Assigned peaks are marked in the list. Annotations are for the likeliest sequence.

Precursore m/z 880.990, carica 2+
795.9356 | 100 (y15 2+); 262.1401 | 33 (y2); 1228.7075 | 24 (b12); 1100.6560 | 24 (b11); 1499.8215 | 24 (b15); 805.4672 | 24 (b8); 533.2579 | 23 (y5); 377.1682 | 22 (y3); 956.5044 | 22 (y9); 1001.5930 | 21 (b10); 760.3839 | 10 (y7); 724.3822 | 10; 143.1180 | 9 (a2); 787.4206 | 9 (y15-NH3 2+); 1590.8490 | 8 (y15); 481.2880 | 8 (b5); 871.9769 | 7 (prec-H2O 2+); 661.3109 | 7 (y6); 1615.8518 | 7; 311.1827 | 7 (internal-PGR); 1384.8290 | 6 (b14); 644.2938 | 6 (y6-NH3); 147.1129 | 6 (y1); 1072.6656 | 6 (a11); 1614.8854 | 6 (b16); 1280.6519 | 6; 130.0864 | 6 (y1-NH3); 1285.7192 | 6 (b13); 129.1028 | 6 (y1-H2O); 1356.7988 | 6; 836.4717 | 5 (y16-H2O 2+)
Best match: AVPGRPVQPVVQGVDDK - 99%
PTMs: none | Molecular formula: C77H129N23O24 | Calculated mass: 1759.9581 Da | Explained intensity: 94% | Bond coverage: 10 of 16 | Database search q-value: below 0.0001 | Protein match: HlyD family secretion protein (BruAb1_0317, Q57F67) | Residues: 367-383

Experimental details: Taxonomy: Brucella abortus. Experimental condition: strain: 104-M; material: cells. Digestion enzyme: trypsin. Data acquired on Q Exactive.